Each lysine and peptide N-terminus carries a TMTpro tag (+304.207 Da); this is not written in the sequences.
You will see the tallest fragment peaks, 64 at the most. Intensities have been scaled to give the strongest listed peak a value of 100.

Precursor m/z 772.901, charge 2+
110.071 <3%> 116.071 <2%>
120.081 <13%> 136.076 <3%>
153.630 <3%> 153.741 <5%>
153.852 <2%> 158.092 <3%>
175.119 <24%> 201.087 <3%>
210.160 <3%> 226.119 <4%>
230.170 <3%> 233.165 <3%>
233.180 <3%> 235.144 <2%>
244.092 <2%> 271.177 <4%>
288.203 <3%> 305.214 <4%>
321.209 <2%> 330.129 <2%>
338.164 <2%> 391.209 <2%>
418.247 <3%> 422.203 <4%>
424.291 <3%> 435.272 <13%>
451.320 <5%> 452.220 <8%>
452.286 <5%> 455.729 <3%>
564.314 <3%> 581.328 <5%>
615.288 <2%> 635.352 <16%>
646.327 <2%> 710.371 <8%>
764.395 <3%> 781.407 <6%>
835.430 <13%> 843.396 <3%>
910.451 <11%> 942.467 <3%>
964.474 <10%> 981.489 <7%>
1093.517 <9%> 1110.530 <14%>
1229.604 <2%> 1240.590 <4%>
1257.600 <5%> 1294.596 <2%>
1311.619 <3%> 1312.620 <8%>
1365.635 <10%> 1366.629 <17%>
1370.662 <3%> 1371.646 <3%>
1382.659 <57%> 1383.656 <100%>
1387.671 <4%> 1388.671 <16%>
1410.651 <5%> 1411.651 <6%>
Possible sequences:
  FEEAEAEFIR, almost certain, 99%
PTMs: only the fixed ones | Cleavages seen: 9 of 9 | Protein's organism: Mus musculus | Measured neutral mass: 1543.787 Da | Order not fixed by the main ion series: none
Assignments:
  175.119 y1
  288.203 y2
  435.272 y3
  564.314 y4
  635.352 y5
  764.395 y6
  835.430 y7
  964.474 y8
  1093.517 y9
  452.286 b1
  581.328 b2
  710.371 b3
  781.407 b4
  910.451 b5
  981.489 b6
  1110.530 b7
  1257.600 b8
  158.092 y1-17
  271.177 y2-17
  418.247 y3-17
  424.291 a1
  1229.604 a8
  330.129 int(EEA)
  120.081 imm. F
  305.214 intact tag

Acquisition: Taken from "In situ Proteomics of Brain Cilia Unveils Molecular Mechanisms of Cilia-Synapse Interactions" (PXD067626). Taxon: Mus musculus. Sample conditions: extract: streptavidin-enriched biotinylated proteins; fraction: fraction 2. The proteins were cleaved with trypsin. These are HCD spectra.